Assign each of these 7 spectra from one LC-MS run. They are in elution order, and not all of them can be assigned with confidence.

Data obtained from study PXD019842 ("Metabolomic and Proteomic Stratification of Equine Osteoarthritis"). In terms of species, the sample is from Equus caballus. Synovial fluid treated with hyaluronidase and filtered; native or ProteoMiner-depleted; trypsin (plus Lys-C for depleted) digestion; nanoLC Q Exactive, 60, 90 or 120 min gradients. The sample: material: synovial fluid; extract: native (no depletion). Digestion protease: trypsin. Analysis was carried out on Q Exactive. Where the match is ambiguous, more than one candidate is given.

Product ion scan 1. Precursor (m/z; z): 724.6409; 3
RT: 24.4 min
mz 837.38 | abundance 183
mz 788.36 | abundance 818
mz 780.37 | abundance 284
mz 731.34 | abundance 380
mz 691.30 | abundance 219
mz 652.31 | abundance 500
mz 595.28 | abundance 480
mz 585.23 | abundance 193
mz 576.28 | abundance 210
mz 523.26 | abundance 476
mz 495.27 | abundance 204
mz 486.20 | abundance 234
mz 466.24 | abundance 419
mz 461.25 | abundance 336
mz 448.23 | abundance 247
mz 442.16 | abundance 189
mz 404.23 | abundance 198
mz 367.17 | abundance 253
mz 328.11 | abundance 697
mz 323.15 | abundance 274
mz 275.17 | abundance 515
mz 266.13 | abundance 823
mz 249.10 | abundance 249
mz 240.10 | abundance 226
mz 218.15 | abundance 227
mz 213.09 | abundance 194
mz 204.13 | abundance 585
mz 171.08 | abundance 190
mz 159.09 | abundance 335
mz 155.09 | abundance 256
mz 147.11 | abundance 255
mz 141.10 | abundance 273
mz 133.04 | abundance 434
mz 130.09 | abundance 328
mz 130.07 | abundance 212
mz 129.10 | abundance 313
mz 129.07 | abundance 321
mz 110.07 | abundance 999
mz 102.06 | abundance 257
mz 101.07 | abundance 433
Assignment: HQTVEQNTDGC(+57.02)NPDD(+57.02)WAK
Probability correct: 65%
Not ruled out: none
Ions assigned: imm Q (101.07) | imm E (102.06) | imm H (110.07) | y1-H2O (129.10) | y1-NH3 (130.09) | imm C(cam) (133.04) | y1 (147.11) | imm W (159.09) | int PD (213.09) | y2 (218.15) | b2-NH3 (249.10) | b2 (266.13) | b3 (367.17) | y3 (404.23) | b4-H2O (448.23) | b4 (466.24) | y4 (576.28) | b5 (595.28) | y5 (691.30) | y6 (788.36) | b7 (837.38)

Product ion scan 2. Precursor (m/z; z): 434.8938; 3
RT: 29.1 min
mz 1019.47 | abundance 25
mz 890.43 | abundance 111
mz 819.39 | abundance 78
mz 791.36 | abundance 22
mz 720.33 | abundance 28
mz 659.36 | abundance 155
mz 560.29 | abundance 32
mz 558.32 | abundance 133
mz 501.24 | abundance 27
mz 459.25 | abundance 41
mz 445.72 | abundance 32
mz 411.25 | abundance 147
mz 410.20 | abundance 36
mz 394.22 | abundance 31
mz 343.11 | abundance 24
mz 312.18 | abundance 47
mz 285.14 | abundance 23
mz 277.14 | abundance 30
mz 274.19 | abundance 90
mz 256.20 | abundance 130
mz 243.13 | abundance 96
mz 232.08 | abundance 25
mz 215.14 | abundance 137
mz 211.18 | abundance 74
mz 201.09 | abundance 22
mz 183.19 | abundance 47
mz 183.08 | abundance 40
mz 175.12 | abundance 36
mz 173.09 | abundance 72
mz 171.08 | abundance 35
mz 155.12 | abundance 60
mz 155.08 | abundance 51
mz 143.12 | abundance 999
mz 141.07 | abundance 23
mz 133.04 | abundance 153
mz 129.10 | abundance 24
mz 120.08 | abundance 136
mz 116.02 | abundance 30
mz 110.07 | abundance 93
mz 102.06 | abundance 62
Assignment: (+57.02)-LLEAC(+57.02)TFHRV
Probability correct: 70%
Not ruled out: none
Ions assigned: imm E (102.06) | imm H (110.07) | imm F (120.08) | imm C(cam) (133.04) | a1 (143.12) | int EA-CO (173.09) | int EA-H2O (183.08) | int EA (201.09) | int LE-CO (215.14) | int AC(+57.02) (232.08) | int LE (243.13) | a2 (256.20) | y2 (274.19) | int FH (285.14) | y3-NH3 (394.22) | y6++ (410.20) | y3 (411.25) | y7++ (445.72) | y8-H2O++ (501.24) | y4 (558.32) | y5 (659.36) | y6 (819.39) | y7 (890.43) | y8 (1019.47)

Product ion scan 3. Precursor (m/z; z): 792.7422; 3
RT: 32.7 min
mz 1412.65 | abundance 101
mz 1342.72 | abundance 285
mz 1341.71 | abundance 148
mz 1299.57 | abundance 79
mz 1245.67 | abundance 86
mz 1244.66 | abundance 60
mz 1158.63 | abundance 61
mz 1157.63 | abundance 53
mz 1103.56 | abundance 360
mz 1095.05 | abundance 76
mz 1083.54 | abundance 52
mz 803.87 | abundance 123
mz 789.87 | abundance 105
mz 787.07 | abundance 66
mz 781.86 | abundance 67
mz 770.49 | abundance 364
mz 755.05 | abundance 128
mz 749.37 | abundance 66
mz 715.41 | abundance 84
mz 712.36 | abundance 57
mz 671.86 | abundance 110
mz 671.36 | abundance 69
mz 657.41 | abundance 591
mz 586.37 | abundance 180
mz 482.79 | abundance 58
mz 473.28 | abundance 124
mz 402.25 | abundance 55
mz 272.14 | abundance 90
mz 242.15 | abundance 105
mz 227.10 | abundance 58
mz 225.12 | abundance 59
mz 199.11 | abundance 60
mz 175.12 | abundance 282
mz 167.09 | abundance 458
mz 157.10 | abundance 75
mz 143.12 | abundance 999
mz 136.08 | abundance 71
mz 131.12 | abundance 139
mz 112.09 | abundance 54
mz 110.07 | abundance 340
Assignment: unassigned

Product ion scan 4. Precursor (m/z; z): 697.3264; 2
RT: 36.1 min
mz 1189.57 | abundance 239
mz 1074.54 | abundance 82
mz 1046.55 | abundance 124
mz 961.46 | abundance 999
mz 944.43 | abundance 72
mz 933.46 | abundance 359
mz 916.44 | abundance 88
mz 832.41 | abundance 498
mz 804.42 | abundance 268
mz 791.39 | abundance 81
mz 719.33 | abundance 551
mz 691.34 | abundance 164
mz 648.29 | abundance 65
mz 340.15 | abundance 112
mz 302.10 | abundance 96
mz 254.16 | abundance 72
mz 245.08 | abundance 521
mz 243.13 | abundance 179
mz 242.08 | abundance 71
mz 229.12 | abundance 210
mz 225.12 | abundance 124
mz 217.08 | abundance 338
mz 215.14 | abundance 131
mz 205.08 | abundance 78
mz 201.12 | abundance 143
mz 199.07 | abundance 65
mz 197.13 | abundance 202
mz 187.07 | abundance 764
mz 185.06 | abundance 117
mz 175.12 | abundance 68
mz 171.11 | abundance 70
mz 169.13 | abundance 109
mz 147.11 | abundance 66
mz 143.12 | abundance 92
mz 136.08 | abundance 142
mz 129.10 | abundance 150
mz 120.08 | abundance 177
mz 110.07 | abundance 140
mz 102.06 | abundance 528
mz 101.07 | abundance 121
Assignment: RPC(+57.02)FSALELDEG
Probability correct: 99%
Not ruled out: none
PTMs: carbamidomethylation on C3; Theoretical neutral mass: 1392.6344 Da; Precursor error: +2.8 ppm
Ions assigned: imm E (102.06) | imm F (120.08) | y2-H2O (187.07) | int LD-CO (201.12) | y2 (205.08) | int LE-CO (215.14) | int DE-CO (217.08) | int LE-H2O (225.12) | int LD (229.12) | int LE (243.13) | int DE (245.08) | b2 (254.16) | y3-H2O (302.10) | b5 (648.29) | a6 (691.34) | b6 (719.33) | a7 (804.42) | b7 (832.41) | a8 (933.46) | b8-NH3 (944.43) | b8 (961.46) | a9 (1046.55) | b9 (1074.54) | b10 (1189.57)

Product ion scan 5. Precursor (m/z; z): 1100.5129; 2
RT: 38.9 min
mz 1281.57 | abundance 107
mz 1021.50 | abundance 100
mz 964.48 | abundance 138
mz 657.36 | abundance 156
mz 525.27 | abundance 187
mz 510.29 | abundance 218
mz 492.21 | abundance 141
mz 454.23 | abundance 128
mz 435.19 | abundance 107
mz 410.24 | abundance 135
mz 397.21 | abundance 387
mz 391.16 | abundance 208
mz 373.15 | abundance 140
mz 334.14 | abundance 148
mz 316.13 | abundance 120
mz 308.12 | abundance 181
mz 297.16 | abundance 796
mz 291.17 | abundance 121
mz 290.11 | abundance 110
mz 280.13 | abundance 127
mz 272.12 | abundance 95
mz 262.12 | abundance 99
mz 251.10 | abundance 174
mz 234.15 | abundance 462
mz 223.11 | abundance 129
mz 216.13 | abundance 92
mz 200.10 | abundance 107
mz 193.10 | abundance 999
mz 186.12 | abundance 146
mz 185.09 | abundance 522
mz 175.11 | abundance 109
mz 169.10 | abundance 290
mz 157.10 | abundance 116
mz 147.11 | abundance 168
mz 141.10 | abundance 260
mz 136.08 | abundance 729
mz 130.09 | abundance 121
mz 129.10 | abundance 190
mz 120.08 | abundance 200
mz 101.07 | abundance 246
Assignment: (+57.02)-YSTTPAQLDSDGSYFLYSK
Probability correct: 40%
Not ruled out: none
Ions assigned: imm Q (101.07) | imm F (120.08) | y1-H2O (129.10) | y1-NH3 (130.09) | imm Y (136.08) | int PA-CO (141.10) | y1 (147.11) | int PA (169.10) | a1 (193.10) | int AQ (200.10) | y2-H2O (216.13) | int SY-CO (223.11) | y2 (234.15) | int SY (251.10) | a2 (280.13) | b2-H2O (290.11) | int PAQ (297.16) | b2 (308.12) | b3-H2O (391.16) | y3 (397.21) | int PAQL (410.24) | b4-H2O (492.21) | y4 (510.29) | int PAQLD (525.27) | y5 (657.36) | y8 (964.48) | y11 (1281.57)

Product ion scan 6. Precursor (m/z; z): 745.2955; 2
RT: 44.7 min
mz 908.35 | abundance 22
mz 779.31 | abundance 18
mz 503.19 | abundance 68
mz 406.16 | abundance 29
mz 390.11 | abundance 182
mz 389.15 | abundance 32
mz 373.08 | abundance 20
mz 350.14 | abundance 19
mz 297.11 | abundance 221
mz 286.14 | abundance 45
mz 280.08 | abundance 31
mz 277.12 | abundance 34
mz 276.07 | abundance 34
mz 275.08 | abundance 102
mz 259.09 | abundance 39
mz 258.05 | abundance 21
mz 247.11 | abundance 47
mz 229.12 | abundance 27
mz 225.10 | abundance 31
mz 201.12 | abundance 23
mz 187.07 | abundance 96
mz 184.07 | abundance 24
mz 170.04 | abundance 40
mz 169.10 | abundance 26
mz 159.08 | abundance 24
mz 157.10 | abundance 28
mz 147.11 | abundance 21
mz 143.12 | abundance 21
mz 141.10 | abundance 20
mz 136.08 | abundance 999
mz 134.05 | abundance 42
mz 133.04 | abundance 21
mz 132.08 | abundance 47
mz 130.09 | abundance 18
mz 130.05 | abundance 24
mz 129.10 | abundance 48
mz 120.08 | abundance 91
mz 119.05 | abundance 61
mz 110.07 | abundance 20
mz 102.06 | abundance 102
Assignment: NC(+57.02)DLFEEVGEYD
Probability correct: 99%
Not ruled out: none
PTMs: carbamidomethylation on C2; Theoretical neutral mass: 1488.5715 Da; Precursor error: +3.3 ppm
Ions assigned: imm E (102.06) | imm F (120.08) | int VG-CO (129.10) | imm C(cam) (133.04) | y1 (134.05) | imm Y (136.08) | int VG (157.10) | int GE-CO (159.08) | int GE (187.07) | int DL-CO (201.12) | int DL (229.12) | b2-NH3 (258.05) | int EE (259.09) | b2 (275.08) | int C(+57.02)D (276.07) | int FE (277.12) | int EVG (286.14) | y2 (297.11) | int GEY (350.14) | b3-NH3 (373.08) | int C(+57.02)DL (389.15) | b3 (390.11) | int FEE (406.16) | b4 (503.19) | b6 (779.31) | b7 (908.35)

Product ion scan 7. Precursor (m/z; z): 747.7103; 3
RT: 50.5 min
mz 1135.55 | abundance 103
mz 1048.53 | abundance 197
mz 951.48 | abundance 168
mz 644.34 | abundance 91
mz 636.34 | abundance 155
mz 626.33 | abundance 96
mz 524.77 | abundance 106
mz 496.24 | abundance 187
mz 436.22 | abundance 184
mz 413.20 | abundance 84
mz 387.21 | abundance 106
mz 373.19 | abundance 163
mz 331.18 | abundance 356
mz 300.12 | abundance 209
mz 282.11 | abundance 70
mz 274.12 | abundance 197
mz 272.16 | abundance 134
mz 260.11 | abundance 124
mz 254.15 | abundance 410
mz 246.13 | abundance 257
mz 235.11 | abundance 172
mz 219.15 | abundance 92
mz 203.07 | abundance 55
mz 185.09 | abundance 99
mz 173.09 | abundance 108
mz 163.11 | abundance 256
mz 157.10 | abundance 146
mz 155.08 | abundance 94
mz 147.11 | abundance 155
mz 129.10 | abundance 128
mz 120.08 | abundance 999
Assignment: ATVVC(+57.02)LISDFSPSDLTVSW(+15.99)K
Probability correct: 40%
Not ruled out: none
Ions assigned: imm F (120.08) | y1-H2O (129.10) | y1 (147.11) | b2-H2O (155.08) | int SP-CO (157.10) | b2 (173.09) | int SP (185.09) | int SD (203.07) | int FS (235.11) | int C(+57.02)L-CO (246.13) | b3-H2O (254.15) | int VC(+57.02) (260.11) | b3 (272.16) | int C(+57.02)L (274.12) | int PSD-H2O (282.11) | int PSD (300.12) | y2-H2O (331.18) | int VC(+57.02)L (373.19) | int C(+57.02)LI (387.21) | int PSDL (413.20) | y3 (436.22) | y9++ (524.77) | b6-H2O (626.33) | y5 (636.34) | b6 (644.34) | y8 (951.48) | y9 (1048.53)